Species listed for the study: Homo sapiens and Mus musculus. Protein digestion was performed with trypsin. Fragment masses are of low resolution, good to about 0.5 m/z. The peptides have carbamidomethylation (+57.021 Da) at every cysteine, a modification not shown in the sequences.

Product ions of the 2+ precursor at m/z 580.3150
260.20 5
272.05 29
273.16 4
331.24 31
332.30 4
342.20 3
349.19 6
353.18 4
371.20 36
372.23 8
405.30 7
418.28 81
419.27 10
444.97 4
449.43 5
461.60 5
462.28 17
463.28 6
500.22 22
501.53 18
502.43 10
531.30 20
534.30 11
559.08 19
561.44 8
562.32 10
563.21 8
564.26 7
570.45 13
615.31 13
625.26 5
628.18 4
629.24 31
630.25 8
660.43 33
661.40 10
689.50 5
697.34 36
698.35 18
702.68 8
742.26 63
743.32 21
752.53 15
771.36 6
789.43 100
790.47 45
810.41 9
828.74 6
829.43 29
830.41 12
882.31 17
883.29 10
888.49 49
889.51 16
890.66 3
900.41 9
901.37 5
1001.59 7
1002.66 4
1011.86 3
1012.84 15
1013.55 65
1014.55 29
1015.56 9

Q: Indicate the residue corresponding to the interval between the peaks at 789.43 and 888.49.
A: The two peaks differ by 99.06; this matches valine (V), residue mass 99.07.

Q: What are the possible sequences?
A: {"(+43.01)-DIVEELSALK": "probable"}

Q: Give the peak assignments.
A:
ion	m/z
y2	260.20
b2	272.05
y3	331.24
b3-H2O	353.18
b3	371.20
b3+i	372.23
y4	418.28
y4+i	419.27
y8(2+)	444.97
b4	500.22
y9(2+)	501.53
y5	531.30
b5	629.24
b5+i	630.25
y6	660.43
y6+i	661.40
b6	742.26
b6+i	743.32
y7-H2O	771.36
y7	789.43
y7+i	790.47
b7	829.43
b7+i	830.41
y8	888.49
y8+i	889.51
b8	900.41
b8+i	901.37
y9	1001.59
y9+i	1002.66
b9	1013.55
b9+i	1014.55

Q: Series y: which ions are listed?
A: y2, y3, y4, y5, y6, y7, y8 and y9.

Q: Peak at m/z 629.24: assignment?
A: m/z 629.24 is b5: the first 5 residues (DIVEE), charge 1+.

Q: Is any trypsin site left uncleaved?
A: Zero missed sites.

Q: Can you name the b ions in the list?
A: b2, b3, b4, b5, b6, b7, b8 and b9.